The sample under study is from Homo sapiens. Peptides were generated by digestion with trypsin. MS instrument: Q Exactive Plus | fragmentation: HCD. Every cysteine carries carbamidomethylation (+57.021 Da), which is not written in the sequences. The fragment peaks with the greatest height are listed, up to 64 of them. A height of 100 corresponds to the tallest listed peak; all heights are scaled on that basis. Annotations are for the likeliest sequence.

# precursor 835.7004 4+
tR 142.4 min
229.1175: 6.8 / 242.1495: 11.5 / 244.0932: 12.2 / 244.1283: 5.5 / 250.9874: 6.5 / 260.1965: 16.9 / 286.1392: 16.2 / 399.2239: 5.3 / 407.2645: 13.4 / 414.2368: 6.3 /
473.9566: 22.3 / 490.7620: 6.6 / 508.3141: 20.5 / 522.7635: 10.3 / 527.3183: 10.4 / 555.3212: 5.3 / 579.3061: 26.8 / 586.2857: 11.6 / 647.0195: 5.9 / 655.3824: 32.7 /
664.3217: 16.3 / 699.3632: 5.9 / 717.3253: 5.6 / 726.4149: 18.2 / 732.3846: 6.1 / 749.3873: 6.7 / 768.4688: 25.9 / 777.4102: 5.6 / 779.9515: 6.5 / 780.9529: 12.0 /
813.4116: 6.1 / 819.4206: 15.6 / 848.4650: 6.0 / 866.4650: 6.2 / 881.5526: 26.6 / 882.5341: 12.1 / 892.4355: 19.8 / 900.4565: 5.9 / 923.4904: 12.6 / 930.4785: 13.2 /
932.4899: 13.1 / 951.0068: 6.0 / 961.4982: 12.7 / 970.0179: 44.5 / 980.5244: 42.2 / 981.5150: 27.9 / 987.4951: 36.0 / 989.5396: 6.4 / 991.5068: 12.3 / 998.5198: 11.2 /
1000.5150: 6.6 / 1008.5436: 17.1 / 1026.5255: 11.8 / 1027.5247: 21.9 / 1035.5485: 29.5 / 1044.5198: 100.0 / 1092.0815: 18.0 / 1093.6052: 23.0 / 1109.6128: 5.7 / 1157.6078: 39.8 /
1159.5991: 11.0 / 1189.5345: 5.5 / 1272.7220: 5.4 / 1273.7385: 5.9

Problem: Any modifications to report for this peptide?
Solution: Yes, the peptide is modified: oxidation on M24.

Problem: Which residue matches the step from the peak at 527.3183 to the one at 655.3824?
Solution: The separation is 128.0641, consistent with glutamine (Q) at residue mass 128.0586.

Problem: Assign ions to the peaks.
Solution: 260.1965 y2, 407.2645 y3, 508.3141 y4, 726.4149 y6, 930.4785 y8, 987.4951 y9, 1044.5198 y10, 522.7635 y10^2, 1157.6078 y11, 579.3061 y11^2, 286.1392 b3, 414.2368 b4, 527.3183 b5, 655.3824 b6, 768.4688 b7, 881.5526 b8, 1109.6128 b10, 555.3212 b10^2, 848.4650 b15^2, 970.0179 b17^2, 647.0195 b17^3, 1035.5485 b18^2, 1092.0815 b19^2, 1027.5247 b28^3, 980.5244 y10-64, 1026.5255 y10-18, 490.7620 y10-64^2, 1093.6052 y11-64, 961.4982 b17-17^2, 229.1175 LD internal, 242.1495 IQ internal, 244.0932 NE internal, 244.1283 DK internal

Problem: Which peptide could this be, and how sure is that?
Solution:
- VADKIQLINNMLDKVNEMIIGGGM[Oxidation]AFTFLK (confidence 0.99)